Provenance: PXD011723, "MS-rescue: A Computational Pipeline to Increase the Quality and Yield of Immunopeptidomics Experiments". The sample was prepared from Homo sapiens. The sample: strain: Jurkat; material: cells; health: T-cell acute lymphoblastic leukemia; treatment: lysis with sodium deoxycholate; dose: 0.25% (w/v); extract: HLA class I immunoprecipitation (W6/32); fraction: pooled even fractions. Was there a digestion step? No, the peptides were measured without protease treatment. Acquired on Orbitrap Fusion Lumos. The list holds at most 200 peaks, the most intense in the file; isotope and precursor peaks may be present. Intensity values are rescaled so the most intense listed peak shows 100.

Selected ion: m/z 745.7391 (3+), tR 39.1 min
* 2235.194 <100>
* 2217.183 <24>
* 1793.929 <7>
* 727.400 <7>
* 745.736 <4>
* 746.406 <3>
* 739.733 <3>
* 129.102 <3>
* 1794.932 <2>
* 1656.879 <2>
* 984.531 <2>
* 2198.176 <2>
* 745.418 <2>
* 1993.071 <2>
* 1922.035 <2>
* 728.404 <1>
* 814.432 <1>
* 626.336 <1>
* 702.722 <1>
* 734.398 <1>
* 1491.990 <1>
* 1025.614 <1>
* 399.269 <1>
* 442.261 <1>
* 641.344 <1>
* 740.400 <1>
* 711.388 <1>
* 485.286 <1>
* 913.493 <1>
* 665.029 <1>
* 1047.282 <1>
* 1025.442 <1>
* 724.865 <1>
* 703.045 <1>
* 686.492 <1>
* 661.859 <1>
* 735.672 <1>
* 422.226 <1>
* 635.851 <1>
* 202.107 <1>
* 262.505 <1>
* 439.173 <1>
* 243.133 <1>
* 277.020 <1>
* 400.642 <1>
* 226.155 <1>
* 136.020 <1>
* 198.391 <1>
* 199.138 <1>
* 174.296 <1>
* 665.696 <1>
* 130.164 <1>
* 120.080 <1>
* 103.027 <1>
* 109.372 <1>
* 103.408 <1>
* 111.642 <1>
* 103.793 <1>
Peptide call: ELAKHAVSEGTKAVTKYTSSK
Confidence: 90%
Molecular formula: C97H163N27O33
Precursor error: +2.1 ppm
Intensity explained: 72%
Bonds covered: 10 of 20
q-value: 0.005
Neutral mass: 2234.195 Da
Annotation:
- 2235.19: parent
- 1793.93: y17
- 745.74: parent^3
- 739.73: parent-H2O^3
- 129.10: y1-H2O
- 1794.93: y17+i
- 1656.88: y16
- 984.53: y9
- 1993.07: y19
- 1922.04: y18
- 814.43: y7
- 626.34: b12^2
- 702.72: y20^3
- 442.26: b4
- 711.39: b14^2
- 913.49: y8
- 665.03: y19^3
- 661.86: b13^2
- 422.23: y4
- 635.85: y12^2
- 243.13: b2